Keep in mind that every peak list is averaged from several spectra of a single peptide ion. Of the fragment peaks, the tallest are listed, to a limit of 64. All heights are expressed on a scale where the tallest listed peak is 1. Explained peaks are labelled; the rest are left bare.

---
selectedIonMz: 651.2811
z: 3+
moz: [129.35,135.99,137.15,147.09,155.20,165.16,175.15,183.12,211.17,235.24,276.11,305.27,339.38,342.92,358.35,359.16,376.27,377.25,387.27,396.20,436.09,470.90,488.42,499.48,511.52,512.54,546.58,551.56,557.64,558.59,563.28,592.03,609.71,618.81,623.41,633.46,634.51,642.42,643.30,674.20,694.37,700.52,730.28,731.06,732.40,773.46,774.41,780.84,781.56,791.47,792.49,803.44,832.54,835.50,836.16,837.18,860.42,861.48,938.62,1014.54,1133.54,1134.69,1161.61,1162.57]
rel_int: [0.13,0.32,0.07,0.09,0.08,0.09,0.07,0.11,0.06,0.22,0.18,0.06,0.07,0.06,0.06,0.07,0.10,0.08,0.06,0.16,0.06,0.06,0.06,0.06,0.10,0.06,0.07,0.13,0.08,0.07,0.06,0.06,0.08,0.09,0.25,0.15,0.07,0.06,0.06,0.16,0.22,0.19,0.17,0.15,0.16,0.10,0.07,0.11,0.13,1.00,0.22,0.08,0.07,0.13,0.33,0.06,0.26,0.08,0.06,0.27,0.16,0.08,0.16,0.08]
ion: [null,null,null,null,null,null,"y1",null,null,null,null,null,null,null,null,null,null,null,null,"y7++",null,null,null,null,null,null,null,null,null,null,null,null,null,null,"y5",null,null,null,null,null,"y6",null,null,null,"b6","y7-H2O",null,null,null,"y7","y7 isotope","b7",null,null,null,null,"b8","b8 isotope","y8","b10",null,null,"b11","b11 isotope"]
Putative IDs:
1) WRGGC(+57.02)DAGPGFPASSC(+57.02)NR: 98%
Elemental formula: C80H118N28O26S2 | Bond coverage: 8 of 17 | Residues the ladder does not order: W1-D6, P9-G10, S14-N17

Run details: The sample was prepared from Zea mays. For these spectra the fragmentation method was HCD. The fragment scans are low resolution (about ±0.5 m/z).